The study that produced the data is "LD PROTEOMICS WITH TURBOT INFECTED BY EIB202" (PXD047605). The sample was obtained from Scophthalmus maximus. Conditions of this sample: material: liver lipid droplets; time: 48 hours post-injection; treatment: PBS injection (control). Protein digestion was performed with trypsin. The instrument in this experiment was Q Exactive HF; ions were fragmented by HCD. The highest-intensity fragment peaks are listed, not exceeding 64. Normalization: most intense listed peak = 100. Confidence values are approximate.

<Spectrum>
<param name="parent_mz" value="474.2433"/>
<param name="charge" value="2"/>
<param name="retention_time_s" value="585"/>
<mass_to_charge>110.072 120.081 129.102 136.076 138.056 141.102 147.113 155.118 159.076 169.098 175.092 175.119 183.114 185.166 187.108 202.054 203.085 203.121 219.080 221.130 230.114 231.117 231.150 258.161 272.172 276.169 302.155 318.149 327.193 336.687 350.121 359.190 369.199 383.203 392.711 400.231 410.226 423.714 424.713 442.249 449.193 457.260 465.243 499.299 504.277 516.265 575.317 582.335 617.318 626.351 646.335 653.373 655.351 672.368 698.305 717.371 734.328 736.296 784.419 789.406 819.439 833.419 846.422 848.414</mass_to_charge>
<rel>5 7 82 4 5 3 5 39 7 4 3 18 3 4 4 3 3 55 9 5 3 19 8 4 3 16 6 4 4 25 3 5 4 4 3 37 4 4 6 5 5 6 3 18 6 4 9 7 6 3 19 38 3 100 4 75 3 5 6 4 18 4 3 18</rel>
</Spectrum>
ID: VMAM[Oxidation]VPQR 0.99
Modified residues: oxidation on M4
Monoisotopic mass: 946.4728 Da
Matched intensity: 44%
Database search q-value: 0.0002
Measured neutral mass: 946.472 Da
Fragment assignments: 175.119: y1+, 203.121: a2+, 231.117: b2+, 302.155: b3+, 318.149: AM[Oxidation]V internal, 327.193: y6-CH4SO++, 350.121: MAM[Oxidation] internal, 359.190: y6++, 383.203: y3-NH3+, 392.711: y7-CH4SO++, 400.231: y3+, 424.713: y7++, 449.193: b4+, 465.243: parent-H2O++, 499.299: y4+, 582.335: y5-CH4SO+, 646.335: y5+, 653.373: y6-CH4SO+, 717.371: y6+, 784.419: y7-CH4SO+, 848.414: y7+
Likely also present: KFPAVETR (2+, m/z 474.27): 276.169: b2+, 504.277: y4+, 575.317: y5+, 672.368: y6+, 819.439: y7+